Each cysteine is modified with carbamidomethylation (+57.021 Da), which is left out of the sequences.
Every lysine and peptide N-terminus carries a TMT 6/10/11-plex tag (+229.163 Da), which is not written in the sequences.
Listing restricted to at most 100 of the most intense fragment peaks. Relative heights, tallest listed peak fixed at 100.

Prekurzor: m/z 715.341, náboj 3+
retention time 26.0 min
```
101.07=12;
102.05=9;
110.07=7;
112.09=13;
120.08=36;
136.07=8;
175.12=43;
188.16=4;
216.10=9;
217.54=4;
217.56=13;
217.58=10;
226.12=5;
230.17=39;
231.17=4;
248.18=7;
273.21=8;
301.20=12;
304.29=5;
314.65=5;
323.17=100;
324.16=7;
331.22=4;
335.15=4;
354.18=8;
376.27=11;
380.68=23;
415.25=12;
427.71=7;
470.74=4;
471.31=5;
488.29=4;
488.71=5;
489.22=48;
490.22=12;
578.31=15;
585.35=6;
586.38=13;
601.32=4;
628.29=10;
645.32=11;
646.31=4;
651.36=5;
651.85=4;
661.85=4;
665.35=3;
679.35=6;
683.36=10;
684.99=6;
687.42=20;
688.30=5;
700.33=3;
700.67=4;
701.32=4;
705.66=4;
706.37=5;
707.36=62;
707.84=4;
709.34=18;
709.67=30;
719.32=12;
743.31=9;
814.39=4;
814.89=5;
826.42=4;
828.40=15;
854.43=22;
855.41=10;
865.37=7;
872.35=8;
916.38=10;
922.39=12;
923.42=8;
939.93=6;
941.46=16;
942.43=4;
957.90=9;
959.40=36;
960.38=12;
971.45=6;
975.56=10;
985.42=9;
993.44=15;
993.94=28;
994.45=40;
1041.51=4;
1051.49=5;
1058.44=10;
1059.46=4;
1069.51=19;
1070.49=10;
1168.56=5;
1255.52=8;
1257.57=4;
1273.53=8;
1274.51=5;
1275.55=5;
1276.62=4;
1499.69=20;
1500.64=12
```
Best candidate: ANYEFSQVSEDRPGCR 99%
Modifications: only the fixed ones; Molecular formula: C87[13C]4H139N26[15N]O31S; Matched intensity: 59%; Bonds covered: 13 of 15; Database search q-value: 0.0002; Source protein: ADP-ribosyl cyclase/cyclic ADP-ribose hydrolase 1 (Cd38, Q64244); Protein positions: 2-17; Species: Rattus norvegicus; Neutral mass: 2143.001 Da; Residues the ladder does not order: S9-E10, P13-G14
Identified fragments: 101.07 = Imm-Q | 102.05 = Imm-E | 112.09 = Imm-R-17 | 120.08 = Imm-F | 136.07 = Imm-Y | 175.12 = y(1) | 216.10 = internal-SQ | 230.17 = tag ion | 273.21 = a(1) | 301.20 = b(1) | 314.65 = y(5)-17^2 | 323.17 = y(5)^2 | 335.15 = y(2) | 380.68 = y(6)^2 | 415.25 = b(2) | 488.71 = y(8)^2 | 489.22 = y(4) | 578.31 = b(3) | 628.29 = y(5)-17 | 645.32 = y(5) | 707.36 = b(4) | 709.34 = precursor-18^3 | 709.67 = precursor-17^3 | 719.32 = y(12)^2 | 743.31 = y(6)-17 | 826.42 = a(5) | 828.40 = b(12)^2 | 854.43 = b(5) | 865.37 = y(14)^2 | 872.35 = y(7)-17 | 922.39 = y(15)^2 | 941.46 = b(6) | 959.40 = y(8)-17 | 1051.49 = b(7)-18 | 1069.51 = b(7) | 1499.69 = b(11)

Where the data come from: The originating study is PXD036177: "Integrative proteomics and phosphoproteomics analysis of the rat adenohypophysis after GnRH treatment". The sample was sourced from Rattus norvegicus. The sample: material: adenohypophysis; multiplexed conditions: negative control and GnRH (gonadorelin) treated. The sample was digested using trypsin. Fragmentation: HCD; instrument: Q Exactive HF.